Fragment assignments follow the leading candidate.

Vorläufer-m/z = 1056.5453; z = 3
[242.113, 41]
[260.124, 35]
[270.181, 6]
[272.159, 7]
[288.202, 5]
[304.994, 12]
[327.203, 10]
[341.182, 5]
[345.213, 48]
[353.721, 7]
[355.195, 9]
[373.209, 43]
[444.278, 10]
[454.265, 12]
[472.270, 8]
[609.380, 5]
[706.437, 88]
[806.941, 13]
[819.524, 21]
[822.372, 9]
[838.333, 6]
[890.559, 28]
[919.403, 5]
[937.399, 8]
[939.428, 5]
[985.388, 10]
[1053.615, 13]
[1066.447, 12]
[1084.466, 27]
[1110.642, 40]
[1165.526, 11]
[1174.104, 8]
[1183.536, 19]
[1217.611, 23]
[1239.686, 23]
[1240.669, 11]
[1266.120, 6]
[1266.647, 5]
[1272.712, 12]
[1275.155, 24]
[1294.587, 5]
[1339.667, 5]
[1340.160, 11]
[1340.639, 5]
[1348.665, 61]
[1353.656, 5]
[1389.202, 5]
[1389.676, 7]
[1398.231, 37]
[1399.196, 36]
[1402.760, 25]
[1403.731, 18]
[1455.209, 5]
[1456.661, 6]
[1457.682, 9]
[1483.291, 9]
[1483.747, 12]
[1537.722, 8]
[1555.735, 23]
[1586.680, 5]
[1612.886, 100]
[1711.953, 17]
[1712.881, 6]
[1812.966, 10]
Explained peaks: 1612.886 is y_14; 706.437 is y_6; 1348.665 is b_26^2; 345.213 is y_6-NH3^2; 373.209 is b_4; 242.113 is b_3-H2O; 1110.642 is y_10; 1398.231 is y_26^2; 260.124 is b_3; 890.559 is y_8; 1402.760 is y_12; 1275.155 is y_24^2; 1239.686 is y_11; 1555.735 is b_16; 1217.611 is y_23^2; 819.524 is y_7; 1711.953 is y_15; 1053.615 is y_9; 806.941 is y_14^2; 454.265 is b_5-H2O; 1340.160 is y_25-NH3^2; 1812.966 is y_16; 1483.291 is y_28^2; 355.195 is b_4-H2O; 1174.104 is y_22^2; 472.270 is b_5; 1537.722 is b_16-H2O; 272.159 is int(TGI); 1389.676 is y_26-NH3^2; 353.721 is y_6^2; 1456.661 is b_15; 270.181 is int(GIV); 1266.120 is y_24-H2O^2; 1266.647 is y_24-NH3^2; 1389.202 is y_26-H2O^2; 609.380 is y_5; 1339.667 is b_26-H2O^2; 288.202 is y_2
Potential peptides:
1) TTGIVFDSGD[-18.0106]GVSHTVPIYEGYALPHAILR | 0.35
2) TTGIVFDSGDGVS[-18.0106]HTVPIYEGYALPHAILR | 0.35
3) TTGIVFDS[-18.0106]GDGVSHTVPIYEGYALPHAILR | 0.10
4) TTGIVFDSGDGVSHT[-18.0106]VPIYEGYALPHAILR | 0.05

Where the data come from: Protease for the digest: trypsin. How were the spectra acquired? On Q Exactive HF-X, using HCD.